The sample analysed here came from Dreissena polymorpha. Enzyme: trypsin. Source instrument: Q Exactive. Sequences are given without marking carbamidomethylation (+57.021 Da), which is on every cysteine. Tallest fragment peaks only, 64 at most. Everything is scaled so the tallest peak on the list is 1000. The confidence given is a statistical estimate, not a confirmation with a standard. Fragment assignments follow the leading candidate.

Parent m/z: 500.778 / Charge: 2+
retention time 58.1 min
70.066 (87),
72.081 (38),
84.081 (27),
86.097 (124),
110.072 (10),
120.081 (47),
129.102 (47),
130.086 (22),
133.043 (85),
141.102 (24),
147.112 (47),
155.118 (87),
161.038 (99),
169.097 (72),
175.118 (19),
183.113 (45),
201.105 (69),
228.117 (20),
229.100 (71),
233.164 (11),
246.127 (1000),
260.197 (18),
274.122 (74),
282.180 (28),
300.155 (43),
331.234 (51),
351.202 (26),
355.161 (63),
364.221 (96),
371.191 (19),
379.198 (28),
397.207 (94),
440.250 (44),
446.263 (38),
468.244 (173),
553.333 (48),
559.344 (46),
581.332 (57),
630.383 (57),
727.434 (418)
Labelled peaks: 147.112 y1, 260.197 y2, 331.234 y3, 446.263 y4, 559.344 y5, 630.383 y6, 727.434 y7, 364.221 y7++, 274.122 b2, 129.102 y1-H2O, 130.086 y1-NH3, 133.043 a1, 246.127 a2, 141.102 int(PA-CO), 169.097 int(PA), 282.180 int(IPA), 300.155 int(ALD), 371.191 int(ALDA), 397.207 int(PALD), 468.244 int(PALDA), 581.332 int(PALDAI), 70.066 imm P, 84.081 imm K-NH3, 86.097 imm L/I
Sequence: CIPALDAIK (0.99)
PTMs: only the fixed ones
Calculated mass: 999.5423 Da
Explained intensity: 79%
Precursor neutral mass: 999.541 Da